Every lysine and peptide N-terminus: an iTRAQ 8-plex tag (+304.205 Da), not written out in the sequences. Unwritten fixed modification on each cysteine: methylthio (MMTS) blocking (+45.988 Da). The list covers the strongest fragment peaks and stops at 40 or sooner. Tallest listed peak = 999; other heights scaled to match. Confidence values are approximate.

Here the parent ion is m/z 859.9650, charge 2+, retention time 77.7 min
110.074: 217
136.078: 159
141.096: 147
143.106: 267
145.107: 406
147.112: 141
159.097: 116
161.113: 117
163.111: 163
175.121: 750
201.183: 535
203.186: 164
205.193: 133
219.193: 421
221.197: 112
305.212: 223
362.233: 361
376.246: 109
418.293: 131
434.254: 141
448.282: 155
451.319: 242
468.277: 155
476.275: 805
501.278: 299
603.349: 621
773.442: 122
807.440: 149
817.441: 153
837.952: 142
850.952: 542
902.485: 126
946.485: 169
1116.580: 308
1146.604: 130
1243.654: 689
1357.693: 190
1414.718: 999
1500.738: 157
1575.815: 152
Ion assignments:
y1+	175.121
y5+	603.349
y7+	817.441
y8+	946.485
y10+	1146.604
y11+	1243.654
y12+	1357.693
b1+	362.233
b2+	476.275
b5+	773.442
b6+	902.485
b8+	1116.580
a2+	448.282
precursor-H2O++	850.952
intact tag	305.212
What it could be:
* GNPTVEVDLVTDR - 99%
Formula: C66[13C]7H123N20[15N]O26
Precursor error: +0.1 ppm
Matched intensity: 48%
Bonds covered: 7 of 12
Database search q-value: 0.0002

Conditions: The study's record names Lupinus albus and Lupinus mutabilis. The study asks how sugar starvation and asparagine feeding change the proteome of lupin embryonic axes, with a focus on lipid breakdown, peroxisomes and autophagy. Embryonic axes of white lupin and Andean lupin were isolated from imbibed seeds and cultured for 96 h in the dark on Heller medium with or without 60 mM sucrose, each with or without 35 mM asparagine. Proteins were compared by multiplexed iTRAQ labelling in three independent experiments. Recorded for this sample: material: embryonic axes; time: 96 h in vitro culture; medium: Heller medium. Digested with trypsin. The experiment used Q Exactive as its mass spectrometer.